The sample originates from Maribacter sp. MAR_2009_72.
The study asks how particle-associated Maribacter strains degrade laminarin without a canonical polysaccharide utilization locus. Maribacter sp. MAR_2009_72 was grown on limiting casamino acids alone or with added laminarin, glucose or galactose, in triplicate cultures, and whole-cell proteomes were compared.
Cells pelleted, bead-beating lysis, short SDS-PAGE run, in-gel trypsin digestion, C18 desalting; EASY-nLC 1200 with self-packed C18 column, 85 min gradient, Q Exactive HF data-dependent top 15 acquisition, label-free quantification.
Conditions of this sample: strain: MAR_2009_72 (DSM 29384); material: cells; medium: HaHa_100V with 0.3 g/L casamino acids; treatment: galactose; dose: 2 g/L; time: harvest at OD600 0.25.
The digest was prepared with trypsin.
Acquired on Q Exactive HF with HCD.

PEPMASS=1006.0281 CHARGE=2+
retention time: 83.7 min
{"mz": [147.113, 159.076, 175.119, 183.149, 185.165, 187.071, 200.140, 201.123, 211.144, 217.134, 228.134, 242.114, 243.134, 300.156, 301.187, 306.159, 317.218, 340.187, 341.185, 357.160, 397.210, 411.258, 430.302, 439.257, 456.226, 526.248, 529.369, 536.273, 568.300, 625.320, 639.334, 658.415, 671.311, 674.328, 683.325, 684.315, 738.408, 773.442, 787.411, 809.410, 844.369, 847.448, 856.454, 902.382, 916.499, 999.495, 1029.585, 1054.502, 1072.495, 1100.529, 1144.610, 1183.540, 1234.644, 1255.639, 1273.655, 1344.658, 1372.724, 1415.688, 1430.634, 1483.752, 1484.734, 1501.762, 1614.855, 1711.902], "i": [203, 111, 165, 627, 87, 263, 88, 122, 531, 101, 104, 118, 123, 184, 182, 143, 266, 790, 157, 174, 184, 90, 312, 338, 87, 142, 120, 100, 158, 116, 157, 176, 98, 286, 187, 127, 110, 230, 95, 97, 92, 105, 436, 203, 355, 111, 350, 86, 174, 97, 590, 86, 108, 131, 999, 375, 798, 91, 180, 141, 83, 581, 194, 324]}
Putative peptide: unknown